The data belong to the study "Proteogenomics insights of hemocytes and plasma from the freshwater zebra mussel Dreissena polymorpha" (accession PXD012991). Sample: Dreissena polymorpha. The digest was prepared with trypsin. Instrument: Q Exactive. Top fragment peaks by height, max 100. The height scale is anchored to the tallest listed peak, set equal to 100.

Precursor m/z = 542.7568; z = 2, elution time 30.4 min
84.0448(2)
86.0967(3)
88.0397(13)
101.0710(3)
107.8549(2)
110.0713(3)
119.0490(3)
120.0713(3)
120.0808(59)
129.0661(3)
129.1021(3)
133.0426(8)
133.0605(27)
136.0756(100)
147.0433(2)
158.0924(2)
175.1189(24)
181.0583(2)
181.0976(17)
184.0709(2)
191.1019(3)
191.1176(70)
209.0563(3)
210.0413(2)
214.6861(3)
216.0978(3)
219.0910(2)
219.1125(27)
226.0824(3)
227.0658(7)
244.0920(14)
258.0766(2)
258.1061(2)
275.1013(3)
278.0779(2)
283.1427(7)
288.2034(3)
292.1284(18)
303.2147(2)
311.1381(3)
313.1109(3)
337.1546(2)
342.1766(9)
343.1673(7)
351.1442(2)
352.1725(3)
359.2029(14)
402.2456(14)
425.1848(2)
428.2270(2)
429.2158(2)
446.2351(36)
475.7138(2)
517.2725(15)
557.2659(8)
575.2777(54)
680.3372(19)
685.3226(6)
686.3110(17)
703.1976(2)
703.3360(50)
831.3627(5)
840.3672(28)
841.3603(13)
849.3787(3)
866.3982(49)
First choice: AFYQESPSR
ID confidence: near certain
PTMs: none
Molecular formula: C48H69N13O16
Calculated monoisotopic mass: 1083.4985 Da
Precursor mass error: +0.5 ppm
Share of listed intensity explained: 70%
Bonds covered: 6 of 8
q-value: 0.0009
Protein match: Transglutaminase-like domain-containing protein (DPMN_165243, A0A9D4EVQ6)
Protein's organism: Dreissena polymorpha
Ion assignments:
84.0448	Imm-E-H2O
101.0710	Imm-Q
120.0808	Imm-F
136.0756	Imm-Y
158.0924	y1-NH3
175.1189	y1
191.1176	a2
219.1125	b2
258.1061	QE internal
283.1427	FY-CO internal
292.1284	YQ internal
311.1381	FY internal
342.1766	y3-NH3
343.1673	y6-H2O++
352.1725	y6++
359.2029	y3
428.2270	y4-H2O
446.2351	y4
557.2659	y5-H2O
575.2777	y5
685.3226	y6-H2O
686.3110	y6-NH3
703.3360	y6
849.3787	y7-NH3
866.3982	y7
Apparently also in the isolation window: DQC[Carbamidomethyl]YDNIR, charge 2, m/z 542.23; its peaks: b2 244.0920, y2 288.2034, y3 402.2456, y4 517.2725, y5 680.3372, y6 840.3672